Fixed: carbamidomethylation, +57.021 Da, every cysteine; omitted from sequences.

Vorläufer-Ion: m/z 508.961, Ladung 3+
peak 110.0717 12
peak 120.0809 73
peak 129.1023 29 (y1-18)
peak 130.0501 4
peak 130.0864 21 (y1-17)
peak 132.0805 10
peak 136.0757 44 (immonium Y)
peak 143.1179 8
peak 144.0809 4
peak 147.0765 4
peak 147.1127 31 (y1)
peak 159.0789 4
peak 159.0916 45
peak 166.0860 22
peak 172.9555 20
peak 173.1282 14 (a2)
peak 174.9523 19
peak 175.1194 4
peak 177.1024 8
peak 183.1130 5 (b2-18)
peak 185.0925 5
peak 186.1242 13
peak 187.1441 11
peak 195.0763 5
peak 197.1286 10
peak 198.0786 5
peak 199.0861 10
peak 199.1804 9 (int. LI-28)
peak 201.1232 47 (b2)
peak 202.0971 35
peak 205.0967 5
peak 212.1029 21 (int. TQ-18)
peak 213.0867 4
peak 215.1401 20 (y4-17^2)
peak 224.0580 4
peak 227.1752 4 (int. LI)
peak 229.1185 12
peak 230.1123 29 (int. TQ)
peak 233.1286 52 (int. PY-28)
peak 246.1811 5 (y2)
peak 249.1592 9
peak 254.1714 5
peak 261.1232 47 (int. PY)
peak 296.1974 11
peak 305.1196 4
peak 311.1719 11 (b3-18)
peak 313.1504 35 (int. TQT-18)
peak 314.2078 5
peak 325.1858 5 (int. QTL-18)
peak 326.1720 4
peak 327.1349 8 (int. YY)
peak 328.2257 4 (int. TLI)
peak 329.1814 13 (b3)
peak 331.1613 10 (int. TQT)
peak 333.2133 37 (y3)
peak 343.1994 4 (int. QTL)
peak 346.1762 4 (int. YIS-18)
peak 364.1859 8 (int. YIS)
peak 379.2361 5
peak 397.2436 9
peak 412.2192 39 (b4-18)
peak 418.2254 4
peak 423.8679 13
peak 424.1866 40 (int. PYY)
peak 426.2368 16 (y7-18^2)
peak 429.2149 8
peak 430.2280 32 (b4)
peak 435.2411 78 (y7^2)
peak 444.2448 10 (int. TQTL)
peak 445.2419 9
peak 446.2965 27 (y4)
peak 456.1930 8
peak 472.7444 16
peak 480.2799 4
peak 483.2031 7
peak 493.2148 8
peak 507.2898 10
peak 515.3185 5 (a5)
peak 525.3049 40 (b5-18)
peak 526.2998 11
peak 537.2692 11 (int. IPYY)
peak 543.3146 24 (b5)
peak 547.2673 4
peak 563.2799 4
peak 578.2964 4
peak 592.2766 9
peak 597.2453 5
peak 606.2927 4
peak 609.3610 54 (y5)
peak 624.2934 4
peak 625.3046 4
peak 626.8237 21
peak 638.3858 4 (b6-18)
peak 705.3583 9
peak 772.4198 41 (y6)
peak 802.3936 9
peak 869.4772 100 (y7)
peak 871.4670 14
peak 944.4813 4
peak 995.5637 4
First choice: VTQTLIPYYISVK
Probability: 0.99
Mods: none | Molecular formula: C73H117N15O20 | Share of listed intensity explained: 63% | Bonds covered: 11 of 12 | From protein: Multimerin-1 (MMRN1, Q13201) | Taxon: Homo sapiens | Observed mass: 1523.861 Da | Residues whose order the peaks leave open: V1-T2

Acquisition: The sample originates from Homo sapiens. Recorded for this sample: material: peripheral blood mononuclear cell nuclear extract; treatment: none (nuclear proteome); extract: nuclear extract, FASP digest; method: label-free, UPS2 spike-in. Digestion enzyme: trypsin. The spectra were recorded with HCD fragmentation.